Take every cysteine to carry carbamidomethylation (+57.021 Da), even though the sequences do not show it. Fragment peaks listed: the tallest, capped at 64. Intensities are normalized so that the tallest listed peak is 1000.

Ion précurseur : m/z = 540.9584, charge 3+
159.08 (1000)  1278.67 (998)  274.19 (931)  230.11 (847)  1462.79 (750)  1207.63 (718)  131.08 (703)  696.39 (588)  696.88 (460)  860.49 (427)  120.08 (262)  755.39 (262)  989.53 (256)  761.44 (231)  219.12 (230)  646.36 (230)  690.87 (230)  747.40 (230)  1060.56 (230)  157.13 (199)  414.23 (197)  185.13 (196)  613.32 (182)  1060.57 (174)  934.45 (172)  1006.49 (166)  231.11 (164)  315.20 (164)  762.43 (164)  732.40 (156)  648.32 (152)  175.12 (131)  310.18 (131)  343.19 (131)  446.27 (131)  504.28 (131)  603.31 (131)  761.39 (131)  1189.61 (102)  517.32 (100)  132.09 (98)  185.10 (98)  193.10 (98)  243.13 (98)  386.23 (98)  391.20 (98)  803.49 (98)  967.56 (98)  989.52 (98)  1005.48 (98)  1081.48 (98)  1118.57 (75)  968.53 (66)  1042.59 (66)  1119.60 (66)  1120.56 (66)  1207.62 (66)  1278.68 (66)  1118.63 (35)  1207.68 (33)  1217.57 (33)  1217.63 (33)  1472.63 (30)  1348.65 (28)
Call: SAALAFAEITEKDVR
Confidence: high
Formula: C71H117N19O24; Calculated monoisotopic mass: 1619.8519 Da; Matched intensity: 66%; Cleavages seen: 12 of 14; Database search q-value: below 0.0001; Observed mass: 1619.853 Da; Residues the ladder does not order: S1-A2, K12-D13
Assigned peaks: 120.08 -> immonium F, 131.08 -> a2, 132.09 -> a2 M+1, 157.13 -> int. AL-CO, 159.08 -> b2, 175.12 -> y1, 185.13 -> int. AL, 230.11 -> b3, 243.13 -> int. EI, 274.19 -> y2, 315.20 -> a4, 343.19 -> b4, 414.23 -> b5, 517.32 -> y4, 646.36 -> y5, 696.39 -> y12²⁺, 747.40 -> y6, 761.39 -> b8, 860.49 -> y7, 989.52 -> y8, 1060.56 -> y9, 1189.61 -> y10-H2O, 1207.63 -> y10, 1278.67 -> y11, 1462.79 -> y13

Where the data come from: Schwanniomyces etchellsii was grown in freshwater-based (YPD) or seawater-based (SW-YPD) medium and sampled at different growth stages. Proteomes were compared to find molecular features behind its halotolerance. Cells lysed, protein cleaned on 1D SDS-PAGE gel, trypsin digestion; nanoLC C18, 45 min gradient, TripleTOF 6600plus in SWATH mode, spectral library from gel slices. Digestion protease: trypsin. Analysis was carried out on TripleTOF 6600+.